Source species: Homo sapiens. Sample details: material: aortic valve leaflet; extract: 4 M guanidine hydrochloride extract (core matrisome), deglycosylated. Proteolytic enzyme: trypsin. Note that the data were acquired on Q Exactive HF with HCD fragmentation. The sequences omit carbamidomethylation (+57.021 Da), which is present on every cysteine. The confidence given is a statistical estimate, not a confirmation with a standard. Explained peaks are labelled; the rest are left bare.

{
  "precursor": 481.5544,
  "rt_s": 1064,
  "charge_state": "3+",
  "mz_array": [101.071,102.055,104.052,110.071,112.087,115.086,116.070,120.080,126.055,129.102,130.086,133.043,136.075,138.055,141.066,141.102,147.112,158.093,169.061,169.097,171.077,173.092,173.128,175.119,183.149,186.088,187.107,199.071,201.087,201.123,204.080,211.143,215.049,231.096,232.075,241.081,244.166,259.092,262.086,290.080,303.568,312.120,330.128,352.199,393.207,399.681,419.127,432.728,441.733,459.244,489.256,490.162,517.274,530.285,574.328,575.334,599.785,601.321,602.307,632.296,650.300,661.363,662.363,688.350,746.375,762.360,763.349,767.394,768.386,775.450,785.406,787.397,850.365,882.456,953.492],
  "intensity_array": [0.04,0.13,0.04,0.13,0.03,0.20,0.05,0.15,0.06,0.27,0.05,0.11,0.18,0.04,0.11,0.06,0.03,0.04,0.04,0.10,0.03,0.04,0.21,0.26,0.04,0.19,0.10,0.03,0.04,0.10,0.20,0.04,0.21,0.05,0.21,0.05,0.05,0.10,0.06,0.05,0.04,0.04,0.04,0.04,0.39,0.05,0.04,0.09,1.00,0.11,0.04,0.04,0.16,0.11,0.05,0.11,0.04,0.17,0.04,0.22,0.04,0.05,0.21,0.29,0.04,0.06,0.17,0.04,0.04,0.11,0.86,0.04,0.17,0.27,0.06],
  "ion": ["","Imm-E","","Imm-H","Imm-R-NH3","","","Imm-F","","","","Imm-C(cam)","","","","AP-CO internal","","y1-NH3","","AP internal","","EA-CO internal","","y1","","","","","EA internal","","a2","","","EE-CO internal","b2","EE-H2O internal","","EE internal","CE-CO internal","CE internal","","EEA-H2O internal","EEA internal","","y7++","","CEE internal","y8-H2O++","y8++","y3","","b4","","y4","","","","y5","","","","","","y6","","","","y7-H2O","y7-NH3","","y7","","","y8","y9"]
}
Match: ACEEAPPSAAHFR
Reliability: 0.99
Monoisotopic mass: 1441.6408 Da; Error: +0.4 ppm; Intensity explained: 59%; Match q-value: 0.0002; Protein's organism: Homo sapiens